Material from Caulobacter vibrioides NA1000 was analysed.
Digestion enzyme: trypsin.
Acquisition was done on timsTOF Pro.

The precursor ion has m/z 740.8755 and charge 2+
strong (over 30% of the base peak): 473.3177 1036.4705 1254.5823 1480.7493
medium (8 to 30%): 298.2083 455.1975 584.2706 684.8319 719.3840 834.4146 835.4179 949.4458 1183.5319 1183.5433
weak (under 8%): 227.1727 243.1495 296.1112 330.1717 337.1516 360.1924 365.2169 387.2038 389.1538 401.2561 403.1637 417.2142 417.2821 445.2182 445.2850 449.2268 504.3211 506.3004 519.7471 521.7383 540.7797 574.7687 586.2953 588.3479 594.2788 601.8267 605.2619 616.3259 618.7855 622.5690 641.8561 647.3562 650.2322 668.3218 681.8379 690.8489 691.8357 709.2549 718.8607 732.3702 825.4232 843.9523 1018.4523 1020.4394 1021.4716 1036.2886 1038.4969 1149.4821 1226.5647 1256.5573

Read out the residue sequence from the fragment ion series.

The precursor sits at m/z 740.8755 with charge 2+, so the neutral mass is 1479.736 Da.

For the y series, read from the C-terminus and start from water plus a proton (19.018):
y? 473.3177: +454.2999 = a gap that this step does not resolve
y? 588.3479: +115.0302 = D
y? 719.3840: +131.0361 = M
y? 834.4146: +115.0306 = D
y? 949.4458: +115.0312 = D
y? 1036.4705: +87.0247 = S
y? 1183.5433: +147.0728 = F
y? 1254.5823: +71.0390 = A
Remaining mass between the last y ion and MH+: 226.16 = possibly L/I + L/I

b series, reading in from the N-terminus, initial value a proton (1.007):
b2 227.1727: +226.1654 = possibly L/I + L/I
b3 298.2083: +71.0356 = A
b4 445.2850: +147.0767 = F

That gives [226.1654]AFSDDMD[454.2999]; these steps do not settle the rest.

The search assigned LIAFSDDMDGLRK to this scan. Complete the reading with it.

- LI: calculated 226.168, observed 226.1654
- GLRK: calculated 454.302, observed 454.2999
Calculated mass 1479.739 Da; observed 1479.736 Da.

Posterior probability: 0.99
Assignments:
mz,ion
473.32,y4
588.35,y5
719.38,y6
360.19,y6++
834.41,y7
949.45,y8
1036.47,y9
1183.54,y10
1254.58,y11
227.17,b2
298.21,b3
445.29,b4
1018.45,y9-H2O
618.79,y11-H2O++
732.37,p-NH3++
1480.75,p
835.42,y7 13C